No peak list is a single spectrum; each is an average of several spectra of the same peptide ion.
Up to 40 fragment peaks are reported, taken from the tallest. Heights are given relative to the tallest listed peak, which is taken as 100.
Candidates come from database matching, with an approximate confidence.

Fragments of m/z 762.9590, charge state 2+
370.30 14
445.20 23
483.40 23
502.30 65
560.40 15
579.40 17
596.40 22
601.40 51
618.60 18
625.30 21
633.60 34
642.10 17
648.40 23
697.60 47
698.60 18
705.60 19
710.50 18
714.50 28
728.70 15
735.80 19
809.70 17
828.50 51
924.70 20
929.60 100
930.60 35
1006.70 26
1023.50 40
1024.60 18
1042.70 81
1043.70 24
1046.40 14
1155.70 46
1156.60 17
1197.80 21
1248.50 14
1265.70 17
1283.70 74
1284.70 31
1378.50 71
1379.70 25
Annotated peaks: 445.20 is y4 | 502.30 is y5 | 601.40 is y6 | 714.50 is y7 | 828.50 is y8 | 929.60 is y9 | 1042.70 is y10 | 1155.70 is y11 | 1283.70 is y12 | 370.30 is b3 | 483.40 is b4 | 596.40 is b5 | 697.60 is b6 | 924.70 is b8 | 1023.50 is b9 | 1265.70 is b12 | 579.40 is b5-17 | 1006.70 is b9-17 | 698.60 is b6 M+1 | 930.60 is y9 M+1 | 1024.60 is b9 M+1 | 1043.70 is y10 M+1 | 1156.60 is y11 M+1 | 1284.70 is y12 M+1
Best candidate: LQQIITNLVGNAIK [secure]
Elemental formula: C68H121N19O20
Source protein: Signal transduction histidine-protein kinase BarA (barA, P0AEC5)
Residues whose order the peaks leave open: L1-Q2, N11-A12, I13-K14

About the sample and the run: The sample under study is from Escherichia coli. Which fragmentation method? CID. Low-resolution MS/MS; allow 0.5 m/z on fragment masses.